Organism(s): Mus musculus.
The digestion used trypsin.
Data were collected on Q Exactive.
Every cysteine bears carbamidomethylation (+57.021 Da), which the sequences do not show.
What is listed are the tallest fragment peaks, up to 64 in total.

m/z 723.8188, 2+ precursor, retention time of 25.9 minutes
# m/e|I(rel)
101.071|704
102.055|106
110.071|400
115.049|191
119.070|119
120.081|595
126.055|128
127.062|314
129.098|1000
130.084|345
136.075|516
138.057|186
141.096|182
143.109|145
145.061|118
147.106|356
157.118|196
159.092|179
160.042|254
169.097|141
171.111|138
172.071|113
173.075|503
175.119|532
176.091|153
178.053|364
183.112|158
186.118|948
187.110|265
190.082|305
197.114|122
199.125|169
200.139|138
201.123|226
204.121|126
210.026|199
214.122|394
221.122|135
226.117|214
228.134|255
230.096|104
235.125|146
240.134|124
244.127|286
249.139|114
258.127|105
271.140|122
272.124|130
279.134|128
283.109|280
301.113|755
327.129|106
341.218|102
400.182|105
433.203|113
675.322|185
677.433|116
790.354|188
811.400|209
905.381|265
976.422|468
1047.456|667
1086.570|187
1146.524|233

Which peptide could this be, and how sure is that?
* DGQVAADDLEEER (99%)

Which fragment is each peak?
175.119 [y1 +R] | 433.203 [y3 +EE] | 675.322 [y5 +LE] | 790.354 [y6 +D] | 905.381 [y7 +D] | 976.422 [y8 +A] | 1047.456 [y9 +A] | 1146.524 [y10 +V] | 301.113 [b3 +DGQ] | 400.182 [b4 +V] | 145.061 [a2] | 101.071 [imm. Q] | 102.055 [imm. E]

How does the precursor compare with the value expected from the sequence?
Referenced to the computed m/z of 723.8208, the error is -2.8 ppm.

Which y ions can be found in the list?
y1, y3, y5, y6, y7, y8, y9 and y10.